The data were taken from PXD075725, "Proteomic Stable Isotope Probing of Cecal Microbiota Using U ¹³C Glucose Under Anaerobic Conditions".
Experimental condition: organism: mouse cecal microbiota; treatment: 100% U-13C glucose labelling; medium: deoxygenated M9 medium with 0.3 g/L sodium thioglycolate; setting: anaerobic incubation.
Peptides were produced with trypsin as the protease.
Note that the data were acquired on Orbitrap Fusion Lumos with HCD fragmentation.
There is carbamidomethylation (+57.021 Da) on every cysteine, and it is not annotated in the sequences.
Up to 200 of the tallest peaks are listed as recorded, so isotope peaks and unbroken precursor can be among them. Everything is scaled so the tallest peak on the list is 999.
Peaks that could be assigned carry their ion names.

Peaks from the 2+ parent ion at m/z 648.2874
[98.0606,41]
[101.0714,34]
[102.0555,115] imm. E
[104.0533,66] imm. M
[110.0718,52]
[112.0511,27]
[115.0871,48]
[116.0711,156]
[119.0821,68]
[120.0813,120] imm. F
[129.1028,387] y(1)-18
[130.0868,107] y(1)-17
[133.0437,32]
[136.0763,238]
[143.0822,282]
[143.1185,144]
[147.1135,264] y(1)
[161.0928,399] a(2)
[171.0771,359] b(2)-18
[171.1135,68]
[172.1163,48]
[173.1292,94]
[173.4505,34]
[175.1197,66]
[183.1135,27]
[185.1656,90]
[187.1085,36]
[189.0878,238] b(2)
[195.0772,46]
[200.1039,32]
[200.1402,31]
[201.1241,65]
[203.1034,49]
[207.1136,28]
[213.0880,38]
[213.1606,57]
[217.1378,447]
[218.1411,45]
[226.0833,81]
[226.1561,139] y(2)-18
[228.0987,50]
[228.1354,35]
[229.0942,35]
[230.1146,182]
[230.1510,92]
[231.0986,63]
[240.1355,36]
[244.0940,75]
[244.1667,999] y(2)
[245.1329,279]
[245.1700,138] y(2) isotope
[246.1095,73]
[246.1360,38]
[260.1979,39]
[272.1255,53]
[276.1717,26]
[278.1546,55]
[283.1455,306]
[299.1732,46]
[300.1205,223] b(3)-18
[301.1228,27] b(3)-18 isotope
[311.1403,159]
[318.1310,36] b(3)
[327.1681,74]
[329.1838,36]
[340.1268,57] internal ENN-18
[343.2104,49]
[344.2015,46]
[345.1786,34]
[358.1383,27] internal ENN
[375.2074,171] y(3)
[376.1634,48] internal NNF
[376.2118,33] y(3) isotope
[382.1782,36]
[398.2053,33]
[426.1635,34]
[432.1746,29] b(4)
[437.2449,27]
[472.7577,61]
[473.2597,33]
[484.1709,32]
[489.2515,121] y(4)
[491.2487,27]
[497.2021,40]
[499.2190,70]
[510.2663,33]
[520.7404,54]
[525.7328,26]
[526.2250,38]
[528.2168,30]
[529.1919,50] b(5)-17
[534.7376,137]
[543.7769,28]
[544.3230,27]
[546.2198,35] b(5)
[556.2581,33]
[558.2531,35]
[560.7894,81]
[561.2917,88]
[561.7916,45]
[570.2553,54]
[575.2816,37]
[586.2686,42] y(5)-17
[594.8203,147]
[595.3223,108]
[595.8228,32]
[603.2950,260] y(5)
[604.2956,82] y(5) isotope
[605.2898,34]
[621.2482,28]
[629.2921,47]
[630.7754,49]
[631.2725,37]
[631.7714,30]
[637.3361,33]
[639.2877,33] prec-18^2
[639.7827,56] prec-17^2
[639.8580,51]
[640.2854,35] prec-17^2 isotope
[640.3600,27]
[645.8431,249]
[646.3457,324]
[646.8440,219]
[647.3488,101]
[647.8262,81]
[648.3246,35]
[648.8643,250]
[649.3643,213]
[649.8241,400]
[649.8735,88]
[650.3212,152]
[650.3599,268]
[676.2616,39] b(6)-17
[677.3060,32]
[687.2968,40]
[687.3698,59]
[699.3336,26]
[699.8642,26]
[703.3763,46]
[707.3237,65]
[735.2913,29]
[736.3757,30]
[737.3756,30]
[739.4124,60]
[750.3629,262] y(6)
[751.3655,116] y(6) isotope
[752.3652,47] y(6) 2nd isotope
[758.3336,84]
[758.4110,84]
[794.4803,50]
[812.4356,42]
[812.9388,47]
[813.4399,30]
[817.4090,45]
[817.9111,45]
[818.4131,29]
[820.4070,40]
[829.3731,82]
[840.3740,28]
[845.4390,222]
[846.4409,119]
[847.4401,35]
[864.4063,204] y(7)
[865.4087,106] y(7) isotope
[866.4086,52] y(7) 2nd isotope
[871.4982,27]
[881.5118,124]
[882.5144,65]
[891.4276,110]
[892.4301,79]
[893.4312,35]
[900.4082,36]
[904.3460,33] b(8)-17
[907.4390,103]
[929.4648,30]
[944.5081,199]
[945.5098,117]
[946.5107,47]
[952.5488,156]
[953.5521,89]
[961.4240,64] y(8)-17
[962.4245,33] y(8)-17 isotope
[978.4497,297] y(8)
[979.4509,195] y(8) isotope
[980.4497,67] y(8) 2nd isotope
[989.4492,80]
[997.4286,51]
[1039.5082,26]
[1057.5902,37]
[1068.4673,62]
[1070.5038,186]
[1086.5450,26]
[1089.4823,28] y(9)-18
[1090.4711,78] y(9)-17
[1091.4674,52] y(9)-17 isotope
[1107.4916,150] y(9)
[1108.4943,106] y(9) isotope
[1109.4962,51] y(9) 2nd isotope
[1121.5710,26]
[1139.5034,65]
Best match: STENNFNNMPK [0.99]
Modified residues: none | Molecular formula: C53H82N16O20S | Share of listed intensity explained: 36% | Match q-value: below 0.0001 | Residues whose order the peaks leave open: S1-T2